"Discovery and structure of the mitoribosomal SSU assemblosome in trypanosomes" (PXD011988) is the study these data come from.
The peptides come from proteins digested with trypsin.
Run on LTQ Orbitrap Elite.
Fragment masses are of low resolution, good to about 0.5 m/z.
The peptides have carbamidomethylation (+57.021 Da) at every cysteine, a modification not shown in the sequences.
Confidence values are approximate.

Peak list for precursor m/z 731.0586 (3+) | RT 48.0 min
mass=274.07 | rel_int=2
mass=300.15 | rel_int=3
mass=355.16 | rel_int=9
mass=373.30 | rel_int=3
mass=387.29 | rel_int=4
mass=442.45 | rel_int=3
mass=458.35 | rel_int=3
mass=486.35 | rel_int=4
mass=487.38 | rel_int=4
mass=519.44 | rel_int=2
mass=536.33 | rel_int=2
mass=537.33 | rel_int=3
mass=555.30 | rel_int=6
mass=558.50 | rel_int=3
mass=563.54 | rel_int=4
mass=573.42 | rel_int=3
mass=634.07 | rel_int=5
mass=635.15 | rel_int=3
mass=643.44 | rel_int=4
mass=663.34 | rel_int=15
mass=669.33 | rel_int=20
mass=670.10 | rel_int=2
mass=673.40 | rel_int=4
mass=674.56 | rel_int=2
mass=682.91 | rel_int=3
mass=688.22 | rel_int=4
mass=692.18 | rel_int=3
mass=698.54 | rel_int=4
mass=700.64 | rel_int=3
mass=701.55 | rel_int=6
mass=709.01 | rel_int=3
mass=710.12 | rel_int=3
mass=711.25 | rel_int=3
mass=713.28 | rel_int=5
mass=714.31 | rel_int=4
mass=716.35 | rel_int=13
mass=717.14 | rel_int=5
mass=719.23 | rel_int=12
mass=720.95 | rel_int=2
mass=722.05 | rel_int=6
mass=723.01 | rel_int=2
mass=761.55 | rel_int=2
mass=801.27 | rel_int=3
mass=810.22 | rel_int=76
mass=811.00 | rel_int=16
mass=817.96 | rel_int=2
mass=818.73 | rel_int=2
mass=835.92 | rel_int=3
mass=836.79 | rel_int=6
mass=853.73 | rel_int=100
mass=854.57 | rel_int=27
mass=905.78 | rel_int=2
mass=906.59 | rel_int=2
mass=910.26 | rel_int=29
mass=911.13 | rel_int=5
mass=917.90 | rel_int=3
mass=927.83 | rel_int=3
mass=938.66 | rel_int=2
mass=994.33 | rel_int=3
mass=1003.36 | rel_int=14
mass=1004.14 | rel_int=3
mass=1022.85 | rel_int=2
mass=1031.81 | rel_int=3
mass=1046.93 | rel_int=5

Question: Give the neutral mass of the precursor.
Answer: Result 2190.154 Da; calc: (m/z − 1.00728) × 3.

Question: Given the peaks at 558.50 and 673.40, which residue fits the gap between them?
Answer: The distance between the peaks is 114.90, which fits the residue mass of aspartate (D), 115.03.

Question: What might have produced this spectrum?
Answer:
1. VSWLSPALASHQQLDAGIAAR	99%

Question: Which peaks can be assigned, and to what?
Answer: b3-H2O = 355.16, b3 = 373.30, b4 = 486.35, y6 = 558.50, b5 = 573.42, y12++ = 634.07, y19-H2O+++ = 663.34, y13++ or y19+++ = 669.33, y7 = 673.40, y7 isotope = 674.56, y15++ = 761.55, y16++ = 810.22, y17++ = 853.73, y18++ = 910.26, y19++ = 1003.36

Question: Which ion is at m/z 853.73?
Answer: m/z 853.73 is due to y17++, that is, the last 17 residues (SPALASHQQLDAGIAAR), charge 2+.

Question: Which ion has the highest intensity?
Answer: The ion observed at m/z 853.73 is y17++. It represents the last 17 residues (SPALASHQQLDAGIAAR), charge 2+.